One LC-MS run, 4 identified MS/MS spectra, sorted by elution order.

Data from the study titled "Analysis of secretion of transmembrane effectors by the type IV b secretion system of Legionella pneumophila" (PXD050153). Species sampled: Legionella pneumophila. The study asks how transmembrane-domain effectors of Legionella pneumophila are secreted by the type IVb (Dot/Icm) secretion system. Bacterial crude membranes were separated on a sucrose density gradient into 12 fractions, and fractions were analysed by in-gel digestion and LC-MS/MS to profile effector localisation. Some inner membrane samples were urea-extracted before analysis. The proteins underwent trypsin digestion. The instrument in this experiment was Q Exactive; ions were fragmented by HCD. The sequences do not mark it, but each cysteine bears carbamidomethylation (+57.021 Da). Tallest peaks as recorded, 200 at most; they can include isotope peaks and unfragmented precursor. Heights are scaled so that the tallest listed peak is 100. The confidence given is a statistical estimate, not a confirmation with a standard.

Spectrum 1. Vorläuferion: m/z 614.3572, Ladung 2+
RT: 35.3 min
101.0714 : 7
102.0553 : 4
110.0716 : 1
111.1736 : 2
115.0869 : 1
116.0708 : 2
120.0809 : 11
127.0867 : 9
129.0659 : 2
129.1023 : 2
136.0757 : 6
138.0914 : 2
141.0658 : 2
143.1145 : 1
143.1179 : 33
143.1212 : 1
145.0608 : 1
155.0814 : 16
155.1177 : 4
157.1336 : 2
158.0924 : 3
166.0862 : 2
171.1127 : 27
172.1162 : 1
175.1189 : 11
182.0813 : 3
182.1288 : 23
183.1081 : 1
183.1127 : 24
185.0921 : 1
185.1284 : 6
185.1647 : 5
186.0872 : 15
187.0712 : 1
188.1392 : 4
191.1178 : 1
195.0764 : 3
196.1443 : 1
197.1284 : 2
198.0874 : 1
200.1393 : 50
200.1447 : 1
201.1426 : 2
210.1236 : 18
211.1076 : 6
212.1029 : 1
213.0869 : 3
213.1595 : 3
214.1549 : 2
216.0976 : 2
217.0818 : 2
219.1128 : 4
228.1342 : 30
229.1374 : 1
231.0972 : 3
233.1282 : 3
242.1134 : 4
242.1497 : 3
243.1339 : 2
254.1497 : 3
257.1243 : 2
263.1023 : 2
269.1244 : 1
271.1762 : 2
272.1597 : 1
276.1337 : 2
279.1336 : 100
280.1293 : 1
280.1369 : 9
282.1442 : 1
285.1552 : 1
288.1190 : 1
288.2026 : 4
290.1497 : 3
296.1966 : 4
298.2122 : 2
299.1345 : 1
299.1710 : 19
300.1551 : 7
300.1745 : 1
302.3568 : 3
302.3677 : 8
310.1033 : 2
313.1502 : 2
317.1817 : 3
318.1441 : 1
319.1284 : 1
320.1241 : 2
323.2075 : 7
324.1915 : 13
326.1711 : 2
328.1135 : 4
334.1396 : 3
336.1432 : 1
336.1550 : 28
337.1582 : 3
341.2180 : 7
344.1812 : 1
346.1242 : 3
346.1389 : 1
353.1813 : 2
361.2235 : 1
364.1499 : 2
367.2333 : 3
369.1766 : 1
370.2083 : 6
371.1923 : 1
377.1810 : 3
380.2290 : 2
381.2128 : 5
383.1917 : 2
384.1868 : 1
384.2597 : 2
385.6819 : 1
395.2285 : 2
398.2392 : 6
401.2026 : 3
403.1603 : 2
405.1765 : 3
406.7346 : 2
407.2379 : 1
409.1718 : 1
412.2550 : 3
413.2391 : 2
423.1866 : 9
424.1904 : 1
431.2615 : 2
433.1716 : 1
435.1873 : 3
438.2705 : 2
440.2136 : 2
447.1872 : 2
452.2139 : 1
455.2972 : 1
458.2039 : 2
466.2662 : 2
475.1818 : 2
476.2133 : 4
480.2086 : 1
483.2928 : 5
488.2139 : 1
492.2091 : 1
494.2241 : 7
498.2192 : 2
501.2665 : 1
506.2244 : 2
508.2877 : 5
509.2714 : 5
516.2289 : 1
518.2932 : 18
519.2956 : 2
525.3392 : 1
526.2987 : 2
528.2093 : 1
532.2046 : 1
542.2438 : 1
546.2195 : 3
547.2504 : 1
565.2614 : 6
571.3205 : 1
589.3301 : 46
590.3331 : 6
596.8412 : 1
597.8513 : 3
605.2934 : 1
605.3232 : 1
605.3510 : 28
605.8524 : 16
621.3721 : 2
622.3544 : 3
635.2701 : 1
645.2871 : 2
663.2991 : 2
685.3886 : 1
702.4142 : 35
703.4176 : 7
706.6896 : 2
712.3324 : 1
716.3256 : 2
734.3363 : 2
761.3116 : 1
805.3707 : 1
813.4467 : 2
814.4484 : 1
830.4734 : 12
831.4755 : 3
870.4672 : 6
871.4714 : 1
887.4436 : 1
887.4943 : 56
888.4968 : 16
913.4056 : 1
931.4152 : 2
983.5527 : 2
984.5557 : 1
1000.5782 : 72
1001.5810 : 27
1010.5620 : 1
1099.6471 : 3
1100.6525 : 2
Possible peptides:
  QVLGQIASE(me)IR (90%)
Annotated peaks:
175.12  y1
288.20  y2
431.26  y3
518.29  y4
589.33  y5
702.41  y6
830.47  y7
887.49  y8
1000.58  y9
1099.65  y10
228.13  b2
341.22  b3
398.24  b4
526.30  b5
158.09  y1-NH3
271.18  y2-NH3
501.27  y4-NH3
571.32  y5-H2O
685.39  y6-NH3
813.45  y7-NH3
406.73  y7-H2O²⁺
870.47  y8-NH3
983.55  y9-NH3
210.12  b2-H2O
211.11  b2-NH3
323.21  b3-H2O
324.19  b3-NH3
380.23  b4-H2O
381.21  b4-NH3
508.29  b5-H2O
509.27  b5-NH3
621.37  b6-H2O
622.35  b6-NH3
101.07  a1
200.14  a2
605.35  p-H2O²⁺
143.12  int(LG-CO)
157.13  int(IA-CO)
171.11  int(LG)
185.13  int(IA)
185.16  int(VL-CO)
186.09  int(GQ)
213.09  int(SE(me)-H2O)
213.16  int(VL)
214.15  int(QI-CO)
231.10  int(SE(me))
242.15  int(QI)
254.15  int(IAS-H2O)
272.16  int(IAS)
299.17  int(LGQ)
326.17  int(SE(me)I-H2O)
344.18  int(SE(me)I)
370.21  int(GQIA)
412.26  int(LGQI)
172.12  int(LG) isotope
201.14  a2 isotope
229.14  b2 isotope
300.17  int(LGQ) isotope
407.24  y7-H2O²⁺ isotope
519.30  y4 isotope
590.33  y5 isotope
605.85  p-H2O²⁺ isotope
703.42  y6 isotope
814.45  y7-NH3 isotope
831.48  y7 isotope
871.47  y8-NH3 isotope
888.50  y8 isotope
984.56  y9-NH3 isotope
1001.58  y9 isotope
1100.65  y10 isotope

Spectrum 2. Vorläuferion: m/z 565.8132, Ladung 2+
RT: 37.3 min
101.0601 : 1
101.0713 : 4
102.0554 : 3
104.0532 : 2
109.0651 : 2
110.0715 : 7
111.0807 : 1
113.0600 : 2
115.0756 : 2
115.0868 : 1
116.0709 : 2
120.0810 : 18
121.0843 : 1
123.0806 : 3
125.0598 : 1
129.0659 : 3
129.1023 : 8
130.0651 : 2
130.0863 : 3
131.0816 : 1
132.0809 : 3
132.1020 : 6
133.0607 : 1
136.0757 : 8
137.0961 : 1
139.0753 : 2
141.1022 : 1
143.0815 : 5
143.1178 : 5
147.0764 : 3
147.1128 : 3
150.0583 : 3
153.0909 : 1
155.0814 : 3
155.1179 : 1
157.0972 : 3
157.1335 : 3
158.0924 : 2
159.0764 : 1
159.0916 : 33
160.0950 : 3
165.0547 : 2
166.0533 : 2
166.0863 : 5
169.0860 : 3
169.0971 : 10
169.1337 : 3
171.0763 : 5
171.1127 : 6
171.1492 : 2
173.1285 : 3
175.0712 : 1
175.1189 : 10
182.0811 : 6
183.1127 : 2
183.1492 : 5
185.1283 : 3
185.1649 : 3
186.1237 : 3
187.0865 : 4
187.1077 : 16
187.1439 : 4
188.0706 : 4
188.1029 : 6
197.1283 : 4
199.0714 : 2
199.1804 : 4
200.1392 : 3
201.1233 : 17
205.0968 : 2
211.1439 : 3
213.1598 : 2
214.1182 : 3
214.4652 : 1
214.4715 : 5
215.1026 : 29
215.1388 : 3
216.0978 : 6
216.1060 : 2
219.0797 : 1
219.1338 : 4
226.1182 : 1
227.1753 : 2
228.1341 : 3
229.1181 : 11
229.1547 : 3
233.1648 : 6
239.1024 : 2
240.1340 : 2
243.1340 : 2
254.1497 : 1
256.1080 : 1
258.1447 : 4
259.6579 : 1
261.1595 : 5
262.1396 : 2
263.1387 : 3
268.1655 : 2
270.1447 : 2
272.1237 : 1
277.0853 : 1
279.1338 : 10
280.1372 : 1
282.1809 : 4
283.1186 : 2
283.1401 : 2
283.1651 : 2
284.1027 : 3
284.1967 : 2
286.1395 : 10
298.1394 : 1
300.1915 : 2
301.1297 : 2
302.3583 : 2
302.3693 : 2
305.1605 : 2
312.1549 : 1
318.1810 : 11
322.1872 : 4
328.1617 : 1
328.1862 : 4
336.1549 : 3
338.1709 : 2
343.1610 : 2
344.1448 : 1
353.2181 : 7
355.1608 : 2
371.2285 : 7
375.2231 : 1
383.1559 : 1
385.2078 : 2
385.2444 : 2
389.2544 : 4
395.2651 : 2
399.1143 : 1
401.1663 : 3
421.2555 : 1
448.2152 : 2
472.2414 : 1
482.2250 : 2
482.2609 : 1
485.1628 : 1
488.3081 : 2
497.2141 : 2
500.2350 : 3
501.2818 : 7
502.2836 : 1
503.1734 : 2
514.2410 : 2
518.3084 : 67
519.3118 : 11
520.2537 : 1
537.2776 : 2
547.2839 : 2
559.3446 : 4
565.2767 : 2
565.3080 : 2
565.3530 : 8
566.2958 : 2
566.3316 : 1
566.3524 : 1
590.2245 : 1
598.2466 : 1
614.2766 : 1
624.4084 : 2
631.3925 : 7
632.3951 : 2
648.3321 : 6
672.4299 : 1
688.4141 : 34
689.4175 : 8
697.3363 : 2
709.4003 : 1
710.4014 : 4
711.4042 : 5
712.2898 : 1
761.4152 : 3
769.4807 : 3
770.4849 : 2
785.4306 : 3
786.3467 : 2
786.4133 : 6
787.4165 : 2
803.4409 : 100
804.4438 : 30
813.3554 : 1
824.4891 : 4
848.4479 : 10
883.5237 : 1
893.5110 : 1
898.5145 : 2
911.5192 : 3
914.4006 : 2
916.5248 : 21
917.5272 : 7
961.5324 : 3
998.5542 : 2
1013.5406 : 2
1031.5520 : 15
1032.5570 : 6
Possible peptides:
  VDIN(deam)GIPVFR (99%)
Annotated peaks:
175.12  y1
322.19  y2
421.26  y3
518.31  y4
631.39  y5
688.41  y6
803.44  y7
916.52  y8
1031.55  y9
215.10  b2
328.19  b3
500.24  b5
158.09  y1-NH3
305.16  y2-NH3
501.28  y4-NH3
786.41  y7-NH3
1013.54  y9-H2O
482.23  b5-H2O
187.11  a2
300.19  a3
472.24  a5
143.12  int(GI-CO)
169.13  int(PV-CO)
171.11  int(GI)
183.15  int(IP-CO)
197.13  int(PV)
201.12  int(DI-CO)
211.14  int(IP)
229.12  int(DI)
268.17  int(GIP)
286.14  int(IN(deam)G)
344.14  int(DIN(deam))
401.17  int(DIN(deam)G)
120.08  imm. F
121.08  imm. F isotope
216.11  b2 isotope
502.28  y4-NH3 isotope
519.31  y4 isotope
632.40  y5 isotope
689.42  y6 isotope
787.42  y7-NH3 isotope
804.44  y7 isotope
917.53  y8 isotope
1032.56  y9 isotope

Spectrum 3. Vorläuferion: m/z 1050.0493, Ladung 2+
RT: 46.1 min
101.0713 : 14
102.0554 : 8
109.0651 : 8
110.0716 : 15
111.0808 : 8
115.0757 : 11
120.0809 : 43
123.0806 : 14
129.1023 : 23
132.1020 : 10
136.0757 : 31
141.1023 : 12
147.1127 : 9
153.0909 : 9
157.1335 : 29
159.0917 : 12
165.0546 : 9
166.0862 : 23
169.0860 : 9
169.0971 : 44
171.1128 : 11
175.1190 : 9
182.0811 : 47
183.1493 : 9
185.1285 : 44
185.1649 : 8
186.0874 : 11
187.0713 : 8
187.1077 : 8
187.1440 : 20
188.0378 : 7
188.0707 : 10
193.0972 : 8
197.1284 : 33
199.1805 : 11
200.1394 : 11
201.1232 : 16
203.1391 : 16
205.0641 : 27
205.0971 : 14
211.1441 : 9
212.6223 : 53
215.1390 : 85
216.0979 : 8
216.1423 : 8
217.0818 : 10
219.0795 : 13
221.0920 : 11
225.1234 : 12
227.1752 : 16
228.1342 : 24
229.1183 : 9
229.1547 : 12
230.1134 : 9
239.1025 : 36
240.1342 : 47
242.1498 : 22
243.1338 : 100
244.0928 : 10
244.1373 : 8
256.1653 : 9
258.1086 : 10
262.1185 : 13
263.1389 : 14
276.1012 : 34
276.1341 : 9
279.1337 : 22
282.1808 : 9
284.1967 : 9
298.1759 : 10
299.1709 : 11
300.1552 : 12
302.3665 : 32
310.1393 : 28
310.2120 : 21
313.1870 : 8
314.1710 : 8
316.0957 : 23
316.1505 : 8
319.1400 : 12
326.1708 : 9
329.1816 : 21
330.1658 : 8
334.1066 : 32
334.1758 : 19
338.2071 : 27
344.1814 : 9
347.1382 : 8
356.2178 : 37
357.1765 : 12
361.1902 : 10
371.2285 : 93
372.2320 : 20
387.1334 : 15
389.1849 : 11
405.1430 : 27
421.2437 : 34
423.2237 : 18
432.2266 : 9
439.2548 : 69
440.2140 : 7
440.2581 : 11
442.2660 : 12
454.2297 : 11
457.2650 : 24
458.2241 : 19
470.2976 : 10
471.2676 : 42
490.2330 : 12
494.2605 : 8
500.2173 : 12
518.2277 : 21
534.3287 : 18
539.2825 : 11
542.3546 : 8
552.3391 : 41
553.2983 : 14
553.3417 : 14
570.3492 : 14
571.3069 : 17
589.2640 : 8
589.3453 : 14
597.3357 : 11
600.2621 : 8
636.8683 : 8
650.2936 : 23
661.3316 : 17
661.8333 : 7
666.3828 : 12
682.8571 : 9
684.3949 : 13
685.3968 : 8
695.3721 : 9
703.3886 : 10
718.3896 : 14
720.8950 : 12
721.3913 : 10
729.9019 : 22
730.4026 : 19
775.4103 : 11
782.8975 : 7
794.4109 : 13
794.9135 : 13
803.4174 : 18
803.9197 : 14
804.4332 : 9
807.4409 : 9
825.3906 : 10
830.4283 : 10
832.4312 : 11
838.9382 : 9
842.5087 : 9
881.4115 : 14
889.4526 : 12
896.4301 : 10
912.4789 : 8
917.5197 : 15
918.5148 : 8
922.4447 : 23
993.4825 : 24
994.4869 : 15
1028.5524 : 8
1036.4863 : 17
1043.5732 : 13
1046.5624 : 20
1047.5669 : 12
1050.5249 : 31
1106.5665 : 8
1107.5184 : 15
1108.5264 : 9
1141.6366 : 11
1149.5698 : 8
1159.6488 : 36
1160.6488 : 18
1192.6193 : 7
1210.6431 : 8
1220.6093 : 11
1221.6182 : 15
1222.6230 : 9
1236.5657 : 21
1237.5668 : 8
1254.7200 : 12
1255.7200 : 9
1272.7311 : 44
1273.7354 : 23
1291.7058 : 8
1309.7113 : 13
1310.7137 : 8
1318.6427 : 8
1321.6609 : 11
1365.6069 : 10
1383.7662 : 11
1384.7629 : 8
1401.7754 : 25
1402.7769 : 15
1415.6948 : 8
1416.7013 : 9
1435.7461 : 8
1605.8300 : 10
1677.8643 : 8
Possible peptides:
  EILTLNPHQLIEGM(ox)AIAGY (99%)
Annotated peaks:
182.08  y1
239.10  y2
310.14  y3
423.22  y4
494.26  y5
1318.64  y12
1415.69  y13
243.13  b2
356.22  b3
457.27  b4
570.35  b5
684.39  b6
1046.56  b9
1159.65  b10
1272.73  b11
636.87  b11²⁺
1401.78  b12
729.90  b13²⁺
1605.83  b14
803.42  b14²⁺
838.94  b15²⁺
221.09  y2-H2O
225.12  b2-H2O
338.21  b3-H2O
439.25  b4-H2O
552.34  b5-H2O
666.38  b6-H2O
1028.55  b9-H2O
1141.64  b10-H2O
1254.72  b11-H2O
1383.77  b12-H2O
720.90  b13-H2O²⁺
794.41  b14-H2O²⁺
830.43  b15-NH3²⁺
102.06  a1
215.14  a2
542.35  a5
242.15  int(IAG)
256.17  int(AIA)
276.10  int(GM(ox)A)
300.16  int(IEG)
313.19  int(AIAG)
316.10  int(EGM(ox)-H2O)
329.18  int(TLN)
334.11  int(EGM(ox))
389.18  int(GM(ox)AI)
405.14  int(EGM(ox)A)
442.27  int(LTLN)
589.35  int(PHQLI)
718.39  int(PHQLIE)
101.07  imm. Q
110.07  imm. H
136.08  imm. Y
216.14  a2 isotope
244.14  b2 isotope
440.26  b4-H2O isotope
553.34  b5-H2O isotope
685.40  b6 isotope
721.39  b13-H2O²⁺ isotope
730.40  b13²⁺ isotope
794.91  b14-H2O²⁺ isotope
803.92  b14²⁺ isotope
1047.57  b9 isotope
1160.65  b10 isotope
1255.72  b11-H2O isotope
1273.74  b11 isotope
1384.76  b12-H2O isotope
1402.78  b12 isotope
1416.70  y13 isotope

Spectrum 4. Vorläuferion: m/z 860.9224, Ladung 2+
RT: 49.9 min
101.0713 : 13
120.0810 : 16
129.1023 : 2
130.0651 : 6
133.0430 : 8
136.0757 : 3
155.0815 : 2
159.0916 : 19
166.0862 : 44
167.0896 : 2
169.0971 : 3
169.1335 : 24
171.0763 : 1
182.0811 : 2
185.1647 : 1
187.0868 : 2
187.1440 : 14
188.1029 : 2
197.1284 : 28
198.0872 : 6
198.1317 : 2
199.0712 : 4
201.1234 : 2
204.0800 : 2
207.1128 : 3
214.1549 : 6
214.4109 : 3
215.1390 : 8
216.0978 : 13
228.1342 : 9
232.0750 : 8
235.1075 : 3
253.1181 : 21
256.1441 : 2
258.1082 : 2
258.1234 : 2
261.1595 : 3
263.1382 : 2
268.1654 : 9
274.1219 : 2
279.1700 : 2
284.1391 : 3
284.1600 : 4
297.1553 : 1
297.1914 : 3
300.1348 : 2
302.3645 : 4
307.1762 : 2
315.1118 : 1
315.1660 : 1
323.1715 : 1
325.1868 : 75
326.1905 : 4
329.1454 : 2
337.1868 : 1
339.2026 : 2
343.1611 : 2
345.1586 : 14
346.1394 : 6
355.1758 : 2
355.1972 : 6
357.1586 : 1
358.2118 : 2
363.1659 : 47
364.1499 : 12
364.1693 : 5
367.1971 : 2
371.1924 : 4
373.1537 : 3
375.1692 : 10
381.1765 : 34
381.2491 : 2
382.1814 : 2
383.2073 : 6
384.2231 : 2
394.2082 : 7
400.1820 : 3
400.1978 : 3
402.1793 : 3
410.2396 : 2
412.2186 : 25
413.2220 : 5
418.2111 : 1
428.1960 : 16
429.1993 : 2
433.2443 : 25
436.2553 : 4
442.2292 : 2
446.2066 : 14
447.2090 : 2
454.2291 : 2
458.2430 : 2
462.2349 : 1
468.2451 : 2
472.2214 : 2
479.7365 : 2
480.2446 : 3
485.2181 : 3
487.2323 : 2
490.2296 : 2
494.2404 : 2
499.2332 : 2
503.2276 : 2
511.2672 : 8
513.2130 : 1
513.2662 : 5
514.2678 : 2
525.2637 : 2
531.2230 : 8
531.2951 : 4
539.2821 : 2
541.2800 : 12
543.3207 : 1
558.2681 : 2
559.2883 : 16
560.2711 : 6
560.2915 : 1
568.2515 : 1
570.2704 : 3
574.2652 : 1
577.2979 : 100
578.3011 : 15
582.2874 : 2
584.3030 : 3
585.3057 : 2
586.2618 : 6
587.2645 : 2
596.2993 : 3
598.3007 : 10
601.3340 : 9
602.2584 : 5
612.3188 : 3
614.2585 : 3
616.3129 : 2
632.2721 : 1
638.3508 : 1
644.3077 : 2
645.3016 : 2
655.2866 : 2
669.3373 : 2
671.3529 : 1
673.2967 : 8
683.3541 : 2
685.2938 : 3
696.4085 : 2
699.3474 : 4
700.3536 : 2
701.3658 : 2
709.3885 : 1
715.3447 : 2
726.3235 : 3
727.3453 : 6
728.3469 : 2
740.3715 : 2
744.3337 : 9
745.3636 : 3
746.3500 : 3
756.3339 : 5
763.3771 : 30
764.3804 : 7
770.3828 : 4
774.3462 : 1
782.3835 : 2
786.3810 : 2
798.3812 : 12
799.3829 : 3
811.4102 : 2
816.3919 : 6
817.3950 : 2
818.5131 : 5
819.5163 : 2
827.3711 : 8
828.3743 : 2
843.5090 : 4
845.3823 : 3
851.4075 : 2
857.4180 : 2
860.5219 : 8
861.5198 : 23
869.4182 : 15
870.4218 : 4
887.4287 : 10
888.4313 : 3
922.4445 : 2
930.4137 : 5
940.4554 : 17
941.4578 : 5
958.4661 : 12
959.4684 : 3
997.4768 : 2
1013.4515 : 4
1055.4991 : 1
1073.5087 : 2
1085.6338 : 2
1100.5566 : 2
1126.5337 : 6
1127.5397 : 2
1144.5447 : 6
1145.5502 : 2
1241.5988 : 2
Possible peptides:
  TICALGEAAAWPVQSF (99%)
Annotated peaks:
166.09  y1
253.12  y2
381.18  y3
480.24  y4
577.30  y5
763.38  y6
215.14  b2
375.17  b3
446.21  b4
559.29  b5
616.31  b6
816.39  b8
887.43  b9
958.47  b10
1144.54  b11
1241.60  b12
235.11  y2-H2O
363.17  y3-H2O
364.15  y3-NH3
462.23  y4-H2O
560.27  y5-NH3
746.35  y6-NH3
197.13  b2-H2O
357.16  b3-H2O
428.20  b4-H2O
541.28  b5-H2O
598.30  b6-H2O
727.35  b7-H2O
798.38  b8-H2O
869.42  b9-H2O
940.46  b10-H2O
1126.53  b11-H2O
187.14  a2
418.21  a4
531.30  a5
188.10  int(QS-CO)
198.09  int(QS-H2O)
204.08  int(CA-CO)
216.10  int(QS)
228.13  int(VQ)
232.08  int(CA)
256.14  int(WP-CO)
258.11  int(GEA)
258.12  int(AW)
274.12  int(IC)
284.14  int(WP)
297.16  int(VQS-H2O)
315.17  int(VQS)
325.19  int(PVQ)
329.15  int(GEAA)
343.16  int(EAAA)
345.16  int(ICA)
355.18  int(AWP)
371.19  int(ALGE)
383.21  int(WPV)
400.20  int(AAAW)
402.18  int(CALG)
412.22  int(PVQS)
458.24  int(ICAL)
511.27  int(WPVQ)
101.07  imm. Q
120.08  imm. F
133.04  imm. C(cam)
159.09  imm. W
167.09  y1 isotope
198.13  b2-H2O isotope
326.19  int(PVQ) isotope
364.17  y3-H2O isotope
382.18  y3 isotope
413.22  int(PVQS) isotope
429.20  b4-H2O isotope
447.21  b4 isotope
560.29  b5 isotope
578.30  y5 isotope
728.35  b7-H2O isotope
764.38  y6 isotope
799.38  b8-H2O isotope
817.40  b8 isotope
870.42  b9-H2O isotope
888.43  b9 isotope
941.46  b10-H2O isotope
959.47  b10 isotope
1127.54  b11-H2O isotope
1145.55  b11 isotope